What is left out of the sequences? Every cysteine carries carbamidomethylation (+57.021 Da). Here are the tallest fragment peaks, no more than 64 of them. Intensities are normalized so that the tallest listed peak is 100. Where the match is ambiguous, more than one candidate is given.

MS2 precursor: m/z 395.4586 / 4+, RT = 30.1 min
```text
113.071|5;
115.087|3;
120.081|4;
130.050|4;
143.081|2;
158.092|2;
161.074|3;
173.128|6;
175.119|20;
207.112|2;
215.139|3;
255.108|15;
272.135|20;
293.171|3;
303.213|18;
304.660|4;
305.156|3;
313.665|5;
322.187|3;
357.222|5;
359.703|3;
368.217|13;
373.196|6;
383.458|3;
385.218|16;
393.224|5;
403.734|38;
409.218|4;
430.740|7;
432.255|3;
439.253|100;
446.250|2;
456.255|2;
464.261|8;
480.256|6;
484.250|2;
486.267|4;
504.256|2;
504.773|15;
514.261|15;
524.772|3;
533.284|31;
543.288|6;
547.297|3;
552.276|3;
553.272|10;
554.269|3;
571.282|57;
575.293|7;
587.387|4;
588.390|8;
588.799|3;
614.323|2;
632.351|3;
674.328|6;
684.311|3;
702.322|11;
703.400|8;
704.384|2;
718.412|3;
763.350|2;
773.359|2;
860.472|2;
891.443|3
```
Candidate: DRLEGMAAFREKR 0.99
PTMs: none
Share of listed intensity explained: 79%
Bond coverage: 10 of 12
Precursor neutral mass: 1577.805 Da
Order taken from the database: D1-R2, F9-R10
Peak identities: y_1 at 175.119, y_2 at 303.213, y_3 at 432.255, y_5^2+ at 368.217, y_6^2+ at 403.734, y_7^2+ at 439.253, y_7^3+ at 293.171, y_8^2+ at 504.773, y_9^2+ at 533.284, b_2 at 272.135, b_3 at 385.218, b_4 at 514.261, b_5 at 571.282, b_6 at 702.322, b_7 at 773.359, y_1-NH3 at 158.092, y_5-NH3^2+ at 359.703, y_7-NH3 at 860.472, y_7-NH3^2+ at 430.740, y_9-NH3^2+ at 524.772, y_10-H2O^2+ at 588.799, b_2-NH3 at 255.108, b_5-H2O at 553.272, b_6-H2O at 684.311, a_3 at 357.222, a_4 at 486.267, a_5 at 543.288, a_6 at 674.328, int. AA-CO at 115.087, int. AA at 143.081, int. AAFR at 446.250, int. RLEG at 456.255, int. AFRE at 504.256, F immonium at 120.081

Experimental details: Material from Homo sapiens was analysed. Digested with trypsin. Fragmentation was carried out by HCD.